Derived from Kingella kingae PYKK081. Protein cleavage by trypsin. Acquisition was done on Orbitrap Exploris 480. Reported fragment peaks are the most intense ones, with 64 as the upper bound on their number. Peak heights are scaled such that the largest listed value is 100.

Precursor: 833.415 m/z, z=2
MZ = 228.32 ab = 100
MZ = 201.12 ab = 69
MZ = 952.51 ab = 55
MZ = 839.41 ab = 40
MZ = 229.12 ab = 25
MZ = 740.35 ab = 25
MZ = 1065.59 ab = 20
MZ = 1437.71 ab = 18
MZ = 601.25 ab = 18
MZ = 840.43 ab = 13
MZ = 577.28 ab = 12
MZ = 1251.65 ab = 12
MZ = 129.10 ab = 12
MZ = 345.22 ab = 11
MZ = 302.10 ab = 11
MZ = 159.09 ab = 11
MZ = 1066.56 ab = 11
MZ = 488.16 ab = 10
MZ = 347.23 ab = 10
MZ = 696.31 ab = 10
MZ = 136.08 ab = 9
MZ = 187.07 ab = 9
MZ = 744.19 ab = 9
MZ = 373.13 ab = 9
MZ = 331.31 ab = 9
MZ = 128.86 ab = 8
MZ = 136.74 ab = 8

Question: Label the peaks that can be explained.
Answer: 347.23 y3 +LSK | 577.28 y5 +DD | 740.35 y6 +Y | 839.41 y7 +V | 952.51 y8 +I | 1065.59 y9 +L | 1251.65 y11 +DA | 1437.71 y13 +GE | 229.12 b2 +DI | 601.25 b6 | 129.10 y1-H2O | 696.31 b7-H2O | 201.12 a2 | 187.07 GE internal | 302.10 GED internal | 373.13 GEDA internal | 136.08 immonium Y

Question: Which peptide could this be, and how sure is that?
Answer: DIGEDALIVYDDLSK
Estimated probability: 99%
Close rivals: none found